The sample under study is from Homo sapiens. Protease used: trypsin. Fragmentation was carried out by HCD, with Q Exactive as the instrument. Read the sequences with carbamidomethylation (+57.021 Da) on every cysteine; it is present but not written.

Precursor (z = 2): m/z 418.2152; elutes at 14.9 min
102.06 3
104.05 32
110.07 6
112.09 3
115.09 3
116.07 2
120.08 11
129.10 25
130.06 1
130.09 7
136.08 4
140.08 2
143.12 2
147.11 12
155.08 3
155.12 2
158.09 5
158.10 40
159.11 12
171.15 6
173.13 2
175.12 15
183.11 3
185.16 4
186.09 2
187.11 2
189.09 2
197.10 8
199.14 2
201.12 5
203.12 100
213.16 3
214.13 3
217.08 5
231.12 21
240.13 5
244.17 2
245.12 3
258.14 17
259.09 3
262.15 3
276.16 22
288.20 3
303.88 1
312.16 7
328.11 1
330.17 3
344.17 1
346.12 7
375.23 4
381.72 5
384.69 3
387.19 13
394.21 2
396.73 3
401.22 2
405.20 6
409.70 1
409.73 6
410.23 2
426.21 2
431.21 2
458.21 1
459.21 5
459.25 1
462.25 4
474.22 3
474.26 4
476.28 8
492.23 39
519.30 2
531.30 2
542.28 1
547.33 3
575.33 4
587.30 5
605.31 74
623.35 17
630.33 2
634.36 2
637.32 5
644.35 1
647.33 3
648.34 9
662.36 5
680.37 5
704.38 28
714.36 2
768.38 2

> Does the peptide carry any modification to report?
No, none to report.

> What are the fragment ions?
- 147.11: y1 +K
- 276.16: y2 +E
- 405.20: y3 +E
- 492.23: y4 +S
- 605.31: y5 +I
- 704.38: y6 +V
- 231.12: b2 +MV
- 129.10: y1-H2O
- 130.09: y1-NH3
- 258.14: y2-H2O
- 387.19: y3-H2O
- 474.22: y4-H2O
- 587.30: y5-H2O
- 203.12: a2
- 409.70: p-NH3++
- 173.13: internal IS-CO
- 183.11: internal IS-H2O
- 185.16: internal VI-CO
- 189.09: internal SE-CO
- 201.12: internal IS
- 213.16: internal VI
- 217.08: internal SE
- 259.09: internal EE
- 312.16: internal ISE-H2O
- 328.11: internal SEE-H2O
- 330.17: internal ISE
- 346.12: internal SEE
- 459.21: internal ISEE
- 102.06: imm. E
- 104.05: imm. M

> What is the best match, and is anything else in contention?
* MVISEEK: 99%

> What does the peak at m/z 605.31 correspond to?
m/z 605.31 is identified as y5, representing the last 5 residues (ISEEK), charge 1+.